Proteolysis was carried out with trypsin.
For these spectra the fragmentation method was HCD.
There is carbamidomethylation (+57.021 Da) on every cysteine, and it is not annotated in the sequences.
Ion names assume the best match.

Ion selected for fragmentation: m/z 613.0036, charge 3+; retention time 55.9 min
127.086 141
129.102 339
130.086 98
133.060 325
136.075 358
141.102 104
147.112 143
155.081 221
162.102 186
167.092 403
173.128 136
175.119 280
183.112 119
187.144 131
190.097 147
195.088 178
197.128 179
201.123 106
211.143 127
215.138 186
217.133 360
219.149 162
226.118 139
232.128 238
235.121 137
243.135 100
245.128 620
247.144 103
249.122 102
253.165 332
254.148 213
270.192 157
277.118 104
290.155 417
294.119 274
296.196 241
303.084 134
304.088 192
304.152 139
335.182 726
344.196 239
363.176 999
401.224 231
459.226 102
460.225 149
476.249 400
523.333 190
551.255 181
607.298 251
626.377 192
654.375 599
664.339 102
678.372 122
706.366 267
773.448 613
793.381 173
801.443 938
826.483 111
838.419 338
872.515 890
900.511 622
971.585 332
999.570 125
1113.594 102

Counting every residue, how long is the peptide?
It contains 17 residues.

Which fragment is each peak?
y1	133.060
y2	232.128
y4	476.249
y8	838.419
b2	270.192
b5	523.333
b6	654.375
b7	801.443
b7^2	401.224
b8	900.511
b9	999.570
y4-NH3	459.226
b2-NH3	253.165
b2-NH3^2	127.086
b3-H2O^2	175.119
a6	626.377
a7	773.448
a8	872.515
a9	971.585
int(PAG)	226.118
int(PGV)	254.148
int(VVP)	296.196
int(PFV)	344.196
int(PAGH)	363.176
int(PAGHPF)	607.298

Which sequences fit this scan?
LRPGVMFVVPAGHPFVN [high]

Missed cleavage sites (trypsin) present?
None.

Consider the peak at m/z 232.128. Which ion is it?
m/z 232.128: y2, the last 2 residues (VN), charge 1+.